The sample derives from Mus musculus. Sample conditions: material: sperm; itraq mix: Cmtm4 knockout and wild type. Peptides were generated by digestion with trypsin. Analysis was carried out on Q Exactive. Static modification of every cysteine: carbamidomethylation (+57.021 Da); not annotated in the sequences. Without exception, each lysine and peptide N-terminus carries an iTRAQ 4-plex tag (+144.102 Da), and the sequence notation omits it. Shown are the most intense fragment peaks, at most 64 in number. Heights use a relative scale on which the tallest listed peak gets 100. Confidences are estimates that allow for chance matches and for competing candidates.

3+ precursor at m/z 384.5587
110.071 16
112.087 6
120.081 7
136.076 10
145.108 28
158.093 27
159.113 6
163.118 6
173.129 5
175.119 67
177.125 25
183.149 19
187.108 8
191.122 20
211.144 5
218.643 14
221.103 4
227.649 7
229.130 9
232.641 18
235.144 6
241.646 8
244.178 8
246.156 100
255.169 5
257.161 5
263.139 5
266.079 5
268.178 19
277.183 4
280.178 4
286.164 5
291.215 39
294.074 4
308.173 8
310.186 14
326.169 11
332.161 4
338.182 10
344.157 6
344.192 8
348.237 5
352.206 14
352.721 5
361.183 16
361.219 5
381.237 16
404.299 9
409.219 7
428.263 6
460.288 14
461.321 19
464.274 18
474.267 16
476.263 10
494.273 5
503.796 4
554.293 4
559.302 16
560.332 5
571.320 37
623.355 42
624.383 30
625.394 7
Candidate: VHTVPLDAR
How sure: 0.99
PTMs: only the fixed ones
Chemical formula: C48[13C]3H86N15[15N]O14
Monoisotopic mass: 1150.6580 Da
Precursor mass error: -3.3 ppm
Explained intensity: 53%
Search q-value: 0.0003
Source protein: RISC-loading complex subunit TARBP2 (Tarbp2, P97473)
Location: 224-232
Organism: Mus musculus
Marked peaks: 175.119 is y(1) | 246.156 is y(2) | 361.183 is y(3) | 474.267 is y(4) | 571.320 is y(5) | 286.164 is y(5)++ | 244.178 is b(1) | 381.237 is b(2) | 191.122 is b(2)++ | 241.646 is b(3)++ | 158.093 is y(1)-NH3 | 229.130 is y(2)-NH3 | 344.157 is y(3)-NH3 | 554.293 is y(5)-NH3 | 464.274 is b(3)-H2O | 232.641 is b(3)-H2O++ | 183.149 is int PL-CO | 211.144 is int PL | 326.169 is int PLD | 338.182 is int HTV | 110.071 is Imm-H | 112.087 is Imm-R-NH3 | 145.108 is cleaved tag